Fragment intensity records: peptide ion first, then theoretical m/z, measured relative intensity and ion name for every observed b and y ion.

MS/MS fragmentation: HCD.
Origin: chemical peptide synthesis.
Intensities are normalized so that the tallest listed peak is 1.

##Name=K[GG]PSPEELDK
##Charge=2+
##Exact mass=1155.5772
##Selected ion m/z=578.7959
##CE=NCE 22
ProductMz | RA | assignment
147.113 | 0.240 | y1
262.140 | 0.200 | y2
340.198 | 0.850 | b2
375.224 | 0.230 | y3
427.230 | 0.340 | b3
504.266 | 0.180 | y4
505.743 | 0.050 | b8^2
653.325 | 0.170 | b5
730.362 | 0.450 | y6
782.368 | 0.230 | b6
817.394 | 1.000 | y7
895.452 | 0.230 | b7
914.447 | 0.900 | y8
1010.479 | 0.420 | b8

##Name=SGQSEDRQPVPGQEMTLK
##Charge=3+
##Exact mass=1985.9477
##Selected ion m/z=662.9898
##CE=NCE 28
ProductMz | RA | assignment
145.061 | 0.030 | b2
147.113 | 0.010 | y1
273.119 | 0.040 | b3
360.151 | 0.020 | b4
361.245 | 0.010 | y3
444.694 | 0.130 | b8^2
452.234 | 0.240 | y8^2
492.285 | 0.020 | y4
493.220 | 0.160 | b9^2
542.755 | 0.080 | b10^2
621.328 | 0.020 | y5
692.374 | 0.010 | y12^2
749.386 | 0.010 | y6
749.888 | 0.020 | y13^2
760.322 | 0.020 | b7
806.408 | 0.050 | y7
814.409 | 0.030 | y14^2
857.925 | 0.100 | y15^2
888.381 | 0.250 | b8
903.460 | 1.000 | y8
1084.502 | 0.120 | b10
1099.582 | 0.010 | y10

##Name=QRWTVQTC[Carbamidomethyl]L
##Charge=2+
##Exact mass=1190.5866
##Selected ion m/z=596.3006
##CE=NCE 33
ProductMz | RA | assignment
132.102 | 0.130 | y1
285.167 | 0.180 | b2
286.651 | 0.030 | b4^2
292.133 | 0.890 | y2
336.185 | 0.050 | b5^2
393.180 | 0.230 | y3
400.214 | 0.110 | b6^2
450.738 | 0.090 | b7^2
471.246 | 0.060 | b3
521.239 | 0.040 | y4
572.294 | 0.350 | b4
620.307 | 0.010 | y5
671.362 | 0.910 | b5
799.421 | 1.000 | b6
900.469 | 0.500 | b7
1060.499 | 0.100 | b8
1063.535 | 0.020 | y8

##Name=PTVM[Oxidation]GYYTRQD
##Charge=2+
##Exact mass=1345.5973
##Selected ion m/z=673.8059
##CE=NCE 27
ProductMz | RA | assignment
134.045 | 0.010 | y1
199.108 | 0.580 | b2
262.103 | 0.090 | y2
298.176 | 0.300 | b3
418.204 | 0.150 | y3
445.212 | 0.360 | b4
502.233 | 0.070 | b5
519.252 | 0.270 | y4
525.221 | 0.250 | y8^2
543.258 | 0.190 | b9^2
574.756 | 0.390 | y9^2
607.287 | 0.330 | b10^2
625.280 | 0.130 | y10^2
665.296 | 0.740 | b6
682.315 | 0.560 | y5
828.360 | 0.070 | b7
845.379 | 0.220 | y6
902.400 | 1.000 | y7
929.407 | 0.030 | b8
1049.436 | 0.730 | y8
1085.508 | 0.110 | b9
1148.504 | 0.510 | y9
1249.552 | 0.270 | y10

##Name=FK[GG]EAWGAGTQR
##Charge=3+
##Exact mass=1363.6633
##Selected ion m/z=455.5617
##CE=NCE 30
ProductMz | RA | assignment
175.119 | 0.090 | y1
202.616 | 0.020 | y3^2
231.127 | 0.010 | y4^2
266.646 | 0.030 | y5^2
303.178 | 0.120 | y2
388.690 | 0.050 | b5^2
390.214 | 0.040 | b2
404.225 | 0.130 | y3
417.201 | 0.040 | b6^2
461.247 | 1.000 | y4
519.256 | 0.060 | b3
532.284 | 0.360 | y5
589.305 | 0.850 | y6
590.293 | 0.340 | b4
775.385 | 0.060 | y7
776.373 | 0.060 | b5
833.394 | 0.190 | b6
846.422 | 0.010 | y8

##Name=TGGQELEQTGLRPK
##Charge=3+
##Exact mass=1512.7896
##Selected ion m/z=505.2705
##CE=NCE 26
ProductMz | RA | assignment
147.113 | 0.150 | y1
159.076 | 0.300 | b2
216.098 | 0.190 | b3
244.166 | 0.070 | y2
336.214 | 0.080 | y6^2
344.156 | 0.070 | b4
464.764 | 0.120 | y8^2
473.199 | 0.150 | b5
521.306 | 0.250 | y9^2
570.372 | 0.220 | y5
585.828 | 0.430 | y10^2
649.857 | 0.150 | y11^2
671.420 | 0.340 | y6
678.367 | 0.840 | y12^2
706.878 | 1.000 | y13^2
715.326 | 0.070 | b7
799.478 | 0.140 | y7
843.384 | 0.090 | b8

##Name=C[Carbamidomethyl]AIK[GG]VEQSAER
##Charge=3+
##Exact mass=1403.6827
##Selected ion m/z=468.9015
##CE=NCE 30
ProductMz | RA | assignment
175.119 | 0.350 | y1
232.075 | 0.490 | b2
294.152 | 0.100 | b4^2
304.162 | 0.120 | y2
343.686 | 0.060 | b5^2
345.159 | 0.250 | b3
375.199 | 0.270 | y3
462.231 | 1.000 | y4
530.773 | 0.170 | y8^2
587.315 | 0.250 | y9^2
590.289 | 0.690 | y5
686.365 | 0.100 | b5
719.332 | 0.490 | y6
818.400 | 0.210 | y7
1060.538 | 0.060 | y8

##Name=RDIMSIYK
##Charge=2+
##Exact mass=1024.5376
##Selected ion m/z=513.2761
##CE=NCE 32
ProductMz | RA | assignment
147.113 | 0.510 | y1
272.135 | 0.040 | b2
310.176 | 0.550 | y2
385.219 | 0.030 | b3
423.260 | 0.010 | y3
516.260 | 0.100 | b4
603.292 | 0.540 | b5
716.376 | 1.000 | b6
869.444 | 0.010 | y7
879.439 | 0.470 | b7

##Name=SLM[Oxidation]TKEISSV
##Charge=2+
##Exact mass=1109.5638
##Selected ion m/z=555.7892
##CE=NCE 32
ProductMz | RA | assignment
118.086 | 0.600 | y1
201.123 | 0.430 | b2
205.118 | 1.000 | y2
292.150 | 0.150 | y3
348.159 | 0.190 | b3
353.676 | 0.040 | b6^2
410.218 | 0.030 | b7^2
449.206 | 0.090 | b4
453.734 | 0.030 | b8^2
455.731 | 0.030 | y8^2
512.273 | 0.030 | y9^2
534.277 | 0.030 | y5
577.301 | 0.080 | b5
662.372 | 0.190 | y6
706.344 | 0.640 | b6
763.420 | 0.360 | y7
819.428 | 0.300 | b7
906.460 | 0.190 | b8
910.455 | 0.580 | y8
993.492 | 0.070 | b9